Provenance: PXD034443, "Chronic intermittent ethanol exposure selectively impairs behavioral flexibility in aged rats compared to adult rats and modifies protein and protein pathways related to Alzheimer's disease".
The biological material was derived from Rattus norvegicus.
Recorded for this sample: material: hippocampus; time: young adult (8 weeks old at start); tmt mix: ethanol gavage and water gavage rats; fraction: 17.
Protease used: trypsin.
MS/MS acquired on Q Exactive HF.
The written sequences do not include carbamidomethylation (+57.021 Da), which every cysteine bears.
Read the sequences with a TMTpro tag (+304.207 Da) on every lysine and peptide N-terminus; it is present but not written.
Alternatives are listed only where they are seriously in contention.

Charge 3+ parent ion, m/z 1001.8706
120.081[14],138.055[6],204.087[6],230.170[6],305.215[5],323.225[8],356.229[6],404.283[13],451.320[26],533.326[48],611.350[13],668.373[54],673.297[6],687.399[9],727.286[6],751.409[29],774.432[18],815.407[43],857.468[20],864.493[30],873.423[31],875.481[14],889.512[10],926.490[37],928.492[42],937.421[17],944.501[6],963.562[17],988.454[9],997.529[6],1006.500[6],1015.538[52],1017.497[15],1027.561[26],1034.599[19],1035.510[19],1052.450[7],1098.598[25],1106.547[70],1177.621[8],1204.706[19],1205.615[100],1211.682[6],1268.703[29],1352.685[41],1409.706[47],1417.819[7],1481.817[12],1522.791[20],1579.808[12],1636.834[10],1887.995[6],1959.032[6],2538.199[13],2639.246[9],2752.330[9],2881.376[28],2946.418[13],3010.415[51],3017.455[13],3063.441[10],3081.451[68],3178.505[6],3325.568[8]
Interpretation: VEPGSTCAVFGLGGVGLAVIM[Oxidation]GCK (99%)
Mods: oxidation on M21 | Monoisotopic mass: 3002.5889 Da | Error: +0.4 ppm | Order not shown by the fragments: P3-G4
Peak labels: 451.32 y1 | 611.35 y2 | 668.37 y3 | 815.41 y4 | 928.49 y5 | 1027.56 y6 | 1098.60 y7 | 1211.68 y8 | 1268.70 y9 | 1481.82 y12 | 404.28 b1 | 533.33 b2 | 687.40 b4 | 774.43 b5 | 875.48 b6 | 1035.51 b7 | 1106.55 b8 | 1205.62 b9 | 1352.69 b10 | 1409.71 b11 | 1522.79 b12 | 1579.81 b13 | 1636.83 b14 | 751.41 y4-64 | 864.49 y5-64 | 963.56 y6-64 | 1034.60 y7-64 | 1204.71 y9-64 | 1417.82 y12-64 | 857.47 b6-18 | 1017.50 b7-18 | 1888.00 b17-18 | 1959.03 b18-18 | 1177.62 a9 | 120.08 imm(F) | 305.22 whole tag